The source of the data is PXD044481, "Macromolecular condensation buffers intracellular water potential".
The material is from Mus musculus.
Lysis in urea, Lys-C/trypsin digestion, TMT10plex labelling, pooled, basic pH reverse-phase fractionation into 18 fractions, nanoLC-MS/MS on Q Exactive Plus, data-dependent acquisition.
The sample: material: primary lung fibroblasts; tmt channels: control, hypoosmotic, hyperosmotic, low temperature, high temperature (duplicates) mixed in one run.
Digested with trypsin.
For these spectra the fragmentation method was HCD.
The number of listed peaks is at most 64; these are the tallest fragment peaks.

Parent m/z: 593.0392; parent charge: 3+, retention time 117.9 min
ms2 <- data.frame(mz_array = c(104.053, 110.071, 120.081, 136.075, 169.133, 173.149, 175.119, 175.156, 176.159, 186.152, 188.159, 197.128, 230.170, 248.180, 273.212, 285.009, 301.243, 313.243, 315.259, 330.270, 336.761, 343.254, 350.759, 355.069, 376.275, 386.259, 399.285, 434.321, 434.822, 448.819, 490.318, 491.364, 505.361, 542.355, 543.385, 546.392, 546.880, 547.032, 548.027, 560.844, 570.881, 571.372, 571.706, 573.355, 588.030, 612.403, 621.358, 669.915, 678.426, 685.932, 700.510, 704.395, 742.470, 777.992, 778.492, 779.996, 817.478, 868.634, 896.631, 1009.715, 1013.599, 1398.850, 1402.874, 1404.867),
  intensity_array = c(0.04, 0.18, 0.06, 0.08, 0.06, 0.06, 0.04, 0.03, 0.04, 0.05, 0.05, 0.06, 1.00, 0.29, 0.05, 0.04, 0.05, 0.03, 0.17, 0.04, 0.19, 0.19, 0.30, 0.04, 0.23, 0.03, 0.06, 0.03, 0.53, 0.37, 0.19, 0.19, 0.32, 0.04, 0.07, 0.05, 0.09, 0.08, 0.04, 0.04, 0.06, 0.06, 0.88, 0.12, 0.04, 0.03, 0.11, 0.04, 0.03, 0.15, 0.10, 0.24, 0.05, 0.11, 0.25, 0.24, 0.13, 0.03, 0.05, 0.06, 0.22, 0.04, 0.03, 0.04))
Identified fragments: immonium M (104.053), whole tag (230.170), a1 (315.259), b1 (343.254), b2^2 (350.759), y1 (376.275), b3^2 (399.285), b4^2 (448.819), y2 (490.318), b5^2 (505.361), parent-CH4SO^3 (571.706), y3 (621.358), b2 (700.510), y4-CH4SO (704.395), y5-CH4SO (817.478), a4 (868.634), b4 (896.631), b5 (1009.715), y7-CH4SO (1013.599)
Best candidate: [+229.1629]-IK[+229.1629]PVLM[+15.9949]MNK[+229.1629]
Probability: 80%
Also possible: [+229.1629]-IK[+229.1629]PVLMM[+15.9949]NK[+229.1629] (15%)
The site of the modification is ambiguous.
Measured neutral mass: 1776.096 Da